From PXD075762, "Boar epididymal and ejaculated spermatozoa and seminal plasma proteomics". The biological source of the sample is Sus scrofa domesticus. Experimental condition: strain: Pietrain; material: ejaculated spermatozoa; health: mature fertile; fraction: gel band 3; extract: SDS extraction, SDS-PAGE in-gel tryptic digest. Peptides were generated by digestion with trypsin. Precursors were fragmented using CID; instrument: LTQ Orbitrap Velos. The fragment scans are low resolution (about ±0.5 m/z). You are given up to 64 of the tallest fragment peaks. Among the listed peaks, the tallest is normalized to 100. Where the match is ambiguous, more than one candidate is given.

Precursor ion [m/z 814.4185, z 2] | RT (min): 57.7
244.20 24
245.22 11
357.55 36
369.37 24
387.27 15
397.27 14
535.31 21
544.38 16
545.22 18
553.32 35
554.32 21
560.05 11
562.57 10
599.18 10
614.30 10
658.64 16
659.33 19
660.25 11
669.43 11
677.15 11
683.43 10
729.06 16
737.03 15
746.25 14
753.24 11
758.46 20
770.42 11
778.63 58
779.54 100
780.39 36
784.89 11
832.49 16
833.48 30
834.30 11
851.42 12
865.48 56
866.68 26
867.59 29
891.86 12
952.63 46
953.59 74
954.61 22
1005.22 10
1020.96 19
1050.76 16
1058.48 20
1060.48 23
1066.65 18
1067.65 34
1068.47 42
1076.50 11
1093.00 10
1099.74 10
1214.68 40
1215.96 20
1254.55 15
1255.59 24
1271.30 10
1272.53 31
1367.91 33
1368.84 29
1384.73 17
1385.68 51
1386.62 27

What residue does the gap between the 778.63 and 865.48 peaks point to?
The residue mass of serine (S) is 87.03, which matches the gap of 86.85.

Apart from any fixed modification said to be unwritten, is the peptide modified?
The answer is no.

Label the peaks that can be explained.
244.20: y2, 357.55: y3, 553.32: y5, 778.63: y7, 865.48: y8, 952.63: y9, 1066.65: y10, 1384.73: b13, 535.31: y5-H2O, 397.27: b4-H2O, 544.38: b5-H2O, 659.33: b6-NH3, 746.25: b7-NH3, 832.49: b8-H2O, 833.48: b8-NH3, 1058.48: b10-NH3, 1254.55: b12-NH3, 387.27: a4, 834.30: b8-NH3 iso1, 866.68: y8 iso1

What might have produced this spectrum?
EGDIFNSSPQPVLPK
Confidence: confident

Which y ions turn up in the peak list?
y2, y3, y5, y7, y8, y9 and y10.

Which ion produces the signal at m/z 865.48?
The annotation at m/z 865.48 is y8, which stands for the last 8 residues (SPQPVLPK), charge 1+.

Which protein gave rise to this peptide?
Thioredoxin domain-containing protein (A0A8D1LRF0), residues 82 to 96 (not unique: other genes encoding it, 6).